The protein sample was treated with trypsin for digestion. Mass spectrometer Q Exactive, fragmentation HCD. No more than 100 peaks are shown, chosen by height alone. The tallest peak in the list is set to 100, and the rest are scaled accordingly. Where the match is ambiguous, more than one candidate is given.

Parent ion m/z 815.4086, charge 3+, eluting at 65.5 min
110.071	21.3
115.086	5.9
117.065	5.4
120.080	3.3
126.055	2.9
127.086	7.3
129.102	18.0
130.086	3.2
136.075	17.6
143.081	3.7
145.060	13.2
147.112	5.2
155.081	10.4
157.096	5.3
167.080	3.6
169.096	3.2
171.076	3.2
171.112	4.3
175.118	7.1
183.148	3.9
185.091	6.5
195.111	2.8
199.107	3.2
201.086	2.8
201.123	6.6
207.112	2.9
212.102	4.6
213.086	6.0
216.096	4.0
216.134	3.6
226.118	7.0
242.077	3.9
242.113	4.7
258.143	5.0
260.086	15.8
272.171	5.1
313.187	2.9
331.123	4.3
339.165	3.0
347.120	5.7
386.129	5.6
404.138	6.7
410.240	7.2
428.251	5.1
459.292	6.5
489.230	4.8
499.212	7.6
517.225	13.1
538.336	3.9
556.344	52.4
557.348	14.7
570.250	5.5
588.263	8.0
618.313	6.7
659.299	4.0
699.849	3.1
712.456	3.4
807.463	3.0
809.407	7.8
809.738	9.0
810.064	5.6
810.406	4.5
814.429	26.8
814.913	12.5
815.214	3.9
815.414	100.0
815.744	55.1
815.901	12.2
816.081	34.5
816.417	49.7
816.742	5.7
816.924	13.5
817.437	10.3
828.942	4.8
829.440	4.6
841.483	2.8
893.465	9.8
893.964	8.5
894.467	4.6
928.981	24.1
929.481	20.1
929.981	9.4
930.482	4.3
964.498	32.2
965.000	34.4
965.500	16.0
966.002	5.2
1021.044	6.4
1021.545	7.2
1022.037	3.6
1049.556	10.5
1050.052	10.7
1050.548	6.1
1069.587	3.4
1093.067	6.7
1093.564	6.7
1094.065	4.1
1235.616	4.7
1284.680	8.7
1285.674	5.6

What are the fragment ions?
147.11 = y1, 459.29 = y4, 556.34 = y5, 841.48 = y8, 1069.59 = y10, 1284.68 = y12, 828.94 = y16++, 893.47 = y17++, 928.98 = y18++, 964.50 = y19++, 1021.04 = y20++, 1049.56 = y21++, 1093.07 = y22++, 145.06 = b2, 260.09 = b3, 347.12 = b4, 404.14 = b5, 517.23 = b6, 588.26 = b7, 659.30 = b8, 129.10 = y1-H2O, 130.09 = y1-NH3, 538.34 = y5-H2O, 242.08 = b3-H2O, 386.13 = b5-H2O, 499.21 = b6-H2O, 570.25 = b7-H2O, 117.07 = a2, 489.23 = a6, 809.41 = prec-H2O+++, 815.41 = prec+++, 115.09 = AA-CO internal, 143.08 = AA internal, 157.10 = GV internal, 167.08 = PS-H2O internal, 171.11 = GL internal, 185.09 = PS internal, 195.11 = PP internal, 201.09 = AE internal, 201.12 = IS internal, 216.10 = SQ internal, 216.13 = SK internal, 258.14 = SGL internal, 313.19 = PSK internal, 331.12 = SQD internal, 410.24 = PPSK internal, 557.35 = y5 iso1, 809.74 = prec-H2O+++ iso1, 815.74 = prec+++ iso1, 816.08 = prec+++ iso2, 816.42 = prec+++ iso3, 829.44 = y16++ iso1, 893.96 = y17++ iso1, 894.47 = y17++ iso2, 929.48 = y18++ iso1, 929.98 = y18++ iso2, 930.48 = y18++ iso3, 965.00 = y19++ iso1, 965.50 = y19++ iso2, 966.00 = y19++ iso3, 1021.55 = y20++ iso1, 1022.04 = y20++ iso2, 1050.05 = y21++ iso1, 1050.55 = y21++ iso2, 1093.56 = y22++ iso1, 1094.07 = y22++ iso2, 1285.67 = y12 iso1

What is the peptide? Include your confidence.
SGDSGLAAETSAISQDLEGVPPSKK
Probability: 0.99
Next best: -

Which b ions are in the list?
b2, b3, b4, b5, b6, b7 and b8.

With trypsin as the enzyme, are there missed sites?
No cut occurred after K24, so the count is 1.